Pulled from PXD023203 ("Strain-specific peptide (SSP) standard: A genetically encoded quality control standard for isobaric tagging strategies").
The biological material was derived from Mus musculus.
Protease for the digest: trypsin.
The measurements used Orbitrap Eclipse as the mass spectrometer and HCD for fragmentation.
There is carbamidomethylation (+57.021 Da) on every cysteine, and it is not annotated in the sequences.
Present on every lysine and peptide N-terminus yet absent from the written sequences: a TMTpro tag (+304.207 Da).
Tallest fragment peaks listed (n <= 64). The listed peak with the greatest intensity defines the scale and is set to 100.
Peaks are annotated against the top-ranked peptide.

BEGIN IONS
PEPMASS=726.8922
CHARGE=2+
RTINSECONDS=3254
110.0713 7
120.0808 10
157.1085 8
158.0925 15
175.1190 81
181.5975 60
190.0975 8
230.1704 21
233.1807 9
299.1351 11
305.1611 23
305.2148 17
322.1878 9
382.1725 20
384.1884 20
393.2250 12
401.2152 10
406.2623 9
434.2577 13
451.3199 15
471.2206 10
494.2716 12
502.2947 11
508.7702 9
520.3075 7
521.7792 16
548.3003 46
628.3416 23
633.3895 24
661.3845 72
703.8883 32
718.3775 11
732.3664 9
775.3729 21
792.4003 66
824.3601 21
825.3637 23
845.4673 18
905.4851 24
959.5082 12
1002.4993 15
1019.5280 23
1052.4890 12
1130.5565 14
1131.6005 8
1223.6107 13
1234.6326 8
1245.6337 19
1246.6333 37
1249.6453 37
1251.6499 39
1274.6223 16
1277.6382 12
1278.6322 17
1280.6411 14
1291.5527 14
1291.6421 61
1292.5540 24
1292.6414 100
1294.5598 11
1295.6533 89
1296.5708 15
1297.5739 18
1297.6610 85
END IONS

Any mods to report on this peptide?
Yes, the peptide bears formylation on T1.

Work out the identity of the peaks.
175.12 = y1, 322.19 = y2, 393.23 = y3, 494.27 = y4, 792.40 = y7, 905.49 = y8, 1019.53 = y9, 434.26 = b1, 548.30 = b2, 661.38 = b3, 845.47 = b5, 959.51 = b6, 1131.60 = b8, 157.11 = y1-H2O, 158.09 = y1-NH3, 305.16 = y2-NH3, 775.37 = y7-NH3, 1002.50 = y9-NH3, 406.26 = a1, 520.31 = a2, 633.39 = a3, 718.38 = p-NH3²⁺, 299.14 = internal PSN, 471.22 = internal PSNTA, 120.08 = imm. F, 305.21 = cleaved tag

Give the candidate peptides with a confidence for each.
T[Formyl]NLPSNTAFR (90%)